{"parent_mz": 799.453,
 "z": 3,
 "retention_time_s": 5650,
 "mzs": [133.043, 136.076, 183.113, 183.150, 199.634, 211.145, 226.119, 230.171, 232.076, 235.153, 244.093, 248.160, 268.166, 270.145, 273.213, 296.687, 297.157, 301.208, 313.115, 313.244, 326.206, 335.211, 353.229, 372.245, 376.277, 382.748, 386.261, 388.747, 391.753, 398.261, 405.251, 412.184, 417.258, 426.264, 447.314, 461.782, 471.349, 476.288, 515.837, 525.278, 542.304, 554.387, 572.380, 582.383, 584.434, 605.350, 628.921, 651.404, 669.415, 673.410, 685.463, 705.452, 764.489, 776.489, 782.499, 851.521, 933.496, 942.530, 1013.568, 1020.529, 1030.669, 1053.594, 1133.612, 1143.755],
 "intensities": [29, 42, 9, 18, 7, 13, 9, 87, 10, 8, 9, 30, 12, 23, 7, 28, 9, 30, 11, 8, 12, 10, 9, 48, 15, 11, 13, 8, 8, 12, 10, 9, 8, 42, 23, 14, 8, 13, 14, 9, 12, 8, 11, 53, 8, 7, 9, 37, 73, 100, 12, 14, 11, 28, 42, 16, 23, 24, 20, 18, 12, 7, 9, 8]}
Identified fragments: 542.304: y5, 933.496: y8 +PFF, 1020.529: y9 +S, 1133.612: y10 +L, 301.208: b1 +[+229.1629]-A, 398.261: b2 +P, 705.452: b5 +PPI, 776.489: b6 +A, 1053.594: b8 +YN, 525.278: y5-NH3, 273.213: a1, 136.076: imm Y, 230.171: cleaved tag
Possible identities: {"[+229.1629]-APPPIAYNPLLSPFFPQAAR": "fairly confident"}
Modified residues: a TMT 6/10/11-plex tag on the N-terminus | Molecular formula: C113[13C]4H175N26[15N]O27 | Calculated monoisotopic mass: 2395.3255 Da | From protein: Synaptopodin 2-like protein (Synpo2l, Q8BWB1) | Protein positions: 806-825 | Observed mass: 2395.337 Da | Order taken from the database: P3-I5, Y7-N8, P9-L10, P13-F15, P16-R20
Apparently also in the isolation window: [+229.1629]-AAPLSLC[+57.0215]ALTAVDQSVLLLK[+229.1629]PEAK[+229.1629] (4+), giving 372.245: b2, 376.277: y1, 447.314: y2, 582.383: b4, 669.415: b5, 673.410: y4, 782.499: b6, 942.530: b7, 1013.568: b8, 1030.669: y5, 1143.755: y6

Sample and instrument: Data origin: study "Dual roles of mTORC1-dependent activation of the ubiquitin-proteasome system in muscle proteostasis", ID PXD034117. Organism of origin: Mus musculus. The sample: material: skeletal muscle. The proteins underwent trypsin digestion. The mass spectrometer was Q Exactive HF.